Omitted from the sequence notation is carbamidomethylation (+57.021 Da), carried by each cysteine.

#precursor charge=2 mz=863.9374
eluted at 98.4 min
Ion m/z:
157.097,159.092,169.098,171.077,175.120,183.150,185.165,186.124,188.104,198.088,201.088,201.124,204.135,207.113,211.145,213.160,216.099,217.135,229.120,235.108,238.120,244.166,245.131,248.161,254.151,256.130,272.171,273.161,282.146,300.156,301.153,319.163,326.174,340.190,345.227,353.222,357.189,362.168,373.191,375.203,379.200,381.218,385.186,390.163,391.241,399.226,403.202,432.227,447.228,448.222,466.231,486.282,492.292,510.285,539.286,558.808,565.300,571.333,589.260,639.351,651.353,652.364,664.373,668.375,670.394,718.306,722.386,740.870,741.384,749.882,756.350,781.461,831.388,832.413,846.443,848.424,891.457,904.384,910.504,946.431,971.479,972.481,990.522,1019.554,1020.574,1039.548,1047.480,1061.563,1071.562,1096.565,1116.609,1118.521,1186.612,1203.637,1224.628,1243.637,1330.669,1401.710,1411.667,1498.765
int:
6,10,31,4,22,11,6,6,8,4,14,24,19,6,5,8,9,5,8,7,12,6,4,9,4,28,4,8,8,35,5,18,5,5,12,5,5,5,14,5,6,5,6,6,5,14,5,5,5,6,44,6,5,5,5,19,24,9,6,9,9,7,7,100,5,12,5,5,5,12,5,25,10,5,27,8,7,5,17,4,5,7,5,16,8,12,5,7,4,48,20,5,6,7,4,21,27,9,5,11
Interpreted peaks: 668.38: y6, 1096.57: y10, 466.23: b5-18, 300.16: int. EGL, 256.13: int. PAS, 1330.67: y12, 781.46: y7, 201.12: a2, 175.12: y1, 1243.64: y11, 910.50: y8, 238.12: int. PAS-18, 1039.55: y9, 749.88: y14(2+), 345.23: y3, 1498.77: y14, 651.35: y6-17, 1401.71: y13, 282.15: int. EGL-18, 229.12: b2, 379.20: b4-18, 589.26: int. PASFGE, 340.19: int. ELP, 326.17: b3, 403.20: int. PASF, 946.43: b9
Sequence: DIPASFGEELPPEGLR
ID confidence: 0.99
Monoisotopic mass: 1725.8574 Da | Explained intensity: 46% | Cleavages seen: 11 of 15 | Precursor neutral mass: 1725.860 Da | Order taken from the database: D1-I2, P11-E13, G14-L15

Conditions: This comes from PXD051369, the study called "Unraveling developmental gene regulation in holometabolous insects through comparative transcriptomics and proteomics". The sample under study is from Bombyx mori. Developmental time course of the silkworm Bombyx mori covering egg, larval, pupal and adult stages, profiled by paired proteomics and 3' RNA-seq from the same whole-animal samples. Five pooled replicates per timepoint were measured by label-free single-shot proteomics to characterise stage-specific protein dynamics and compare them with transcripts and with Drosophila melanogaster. Proteins were cut into peptides with trypsin. Fragmentation: HCD; instrument: Orbitrap Exploris 480.